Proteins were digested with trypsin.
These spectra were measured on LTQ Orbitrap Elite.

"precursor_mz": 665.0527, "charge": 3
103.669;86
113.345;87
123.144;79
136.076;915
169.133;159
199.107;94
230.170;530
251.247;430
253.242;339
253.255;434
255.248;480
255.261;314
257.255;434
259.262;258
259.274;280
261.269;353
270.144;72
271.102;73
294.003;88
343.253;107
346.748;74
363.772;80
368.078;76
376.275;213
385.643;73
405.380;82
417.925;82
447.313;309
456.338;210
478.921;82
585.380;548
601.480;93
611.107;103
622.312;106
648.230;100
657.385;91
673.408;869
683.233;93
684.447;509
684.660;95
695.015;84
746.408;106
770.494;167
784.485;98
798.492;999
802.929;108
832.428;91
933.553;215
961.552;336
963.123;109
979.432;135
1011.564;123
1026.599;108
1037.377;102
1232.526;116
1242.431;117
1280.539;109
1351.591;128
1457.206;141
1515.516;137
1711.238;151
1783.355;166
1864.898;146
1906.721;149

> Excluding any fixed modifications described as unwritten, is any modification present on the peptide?
Yes, modified as follows: a TMT 6/10/11-plex tag on the N-terminus and a TMT 6/10/11-plex tag on K13.

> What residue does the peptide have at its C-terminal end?
The residue is lysine (K).

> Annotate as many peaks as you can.
136.076 imm. Y; 230.170 whole tag; 343.253 b(1); 376.275 y(1); 447.313 y(2); 456.338 b(2); 585.380 b(3); 673.408 y(4); 684.447 b(4); 770.494 a(5); 798.492 b(5); 933.553 a(6); 961.552 b(6)

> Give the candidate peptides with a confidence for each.
1. [TMT6plex]-IIEVNYYPVPEAK[TMT6plex] (very strong, 99%)

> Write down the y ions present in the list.
y1, y2 and y4.